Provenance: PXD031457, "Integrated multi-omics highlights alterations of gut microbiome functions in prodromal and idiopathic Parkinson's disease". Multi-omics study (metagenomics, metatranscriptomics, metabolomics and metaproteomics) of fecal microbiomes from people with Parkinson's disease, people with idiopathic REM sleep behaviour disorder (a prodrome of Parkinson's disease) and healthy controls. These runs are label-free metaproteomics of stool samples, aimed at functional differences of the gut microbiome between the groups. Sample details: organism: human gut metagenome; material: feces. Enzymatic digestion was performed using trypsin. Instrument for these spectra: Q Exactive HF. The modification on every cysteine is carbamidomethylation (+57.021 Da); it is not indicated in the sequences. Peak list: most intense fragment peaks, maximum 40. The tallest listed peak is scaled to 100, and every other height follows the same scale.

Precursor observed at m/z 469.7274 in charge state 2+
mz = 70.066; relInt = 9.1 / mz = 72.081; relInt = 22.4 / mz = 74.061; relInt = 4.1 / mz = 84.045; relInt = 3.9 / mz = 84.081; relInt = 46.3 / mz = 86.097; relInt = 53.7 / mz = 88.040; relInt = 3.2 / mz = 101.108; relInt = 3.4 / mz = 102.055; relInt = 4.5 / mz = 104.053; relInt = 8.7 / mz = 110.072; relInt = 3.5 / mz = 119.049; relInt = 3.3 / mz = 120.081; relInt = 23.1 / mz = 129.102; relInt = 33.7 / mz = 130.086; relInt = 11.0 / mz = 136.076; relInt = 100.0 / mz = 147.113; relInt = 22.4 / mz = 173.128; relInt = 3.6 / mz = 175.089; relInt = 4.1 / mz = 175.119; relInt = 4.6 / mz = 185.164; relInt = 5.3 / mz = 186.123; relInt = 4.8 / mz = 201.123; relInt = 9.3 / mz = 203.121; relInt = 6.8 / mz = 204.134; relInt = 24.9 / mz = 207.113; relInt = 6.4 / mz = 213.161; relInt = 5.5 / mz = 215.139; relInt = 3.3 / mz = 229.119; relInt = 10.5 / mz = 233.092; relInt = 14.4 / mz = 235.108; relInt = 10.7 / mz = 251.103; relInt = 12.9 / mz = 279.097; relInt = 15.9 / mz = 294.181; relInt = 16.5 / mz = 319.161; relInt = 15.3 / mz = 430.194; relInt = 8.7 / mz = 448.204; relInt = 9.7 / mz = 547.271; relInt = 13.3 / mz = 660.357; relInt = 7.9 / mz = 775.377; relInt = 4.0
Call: YDIVEDGK (99%)
PTMs: none
Molecular formula: C41H63N9O16
Peak annotations: 72.081 Imm-V, 84.045 Imm-E-H2O, 84.081 Imm-K-NH3, 86.097 Imm-L/I, 88.040 Imm-D, 101.108 Imm-K, 102.055 Imm-E, 129.102 y1-H2O, 130.086 y1-NH3, 136.076 Imm-Y, 147.113 y1, 185.164 int IV-CO, 186.123 y2-H2O, 201.123 int DI-CO, 204.134 y2, 213.161 int IV, 229.119 int DI, 251.103 a2, 279.097 b2, 319.161 y3, 430.194 y4-H2O, 448.204 y4, 547.271 y5, 660.357 y6, 775.377 y7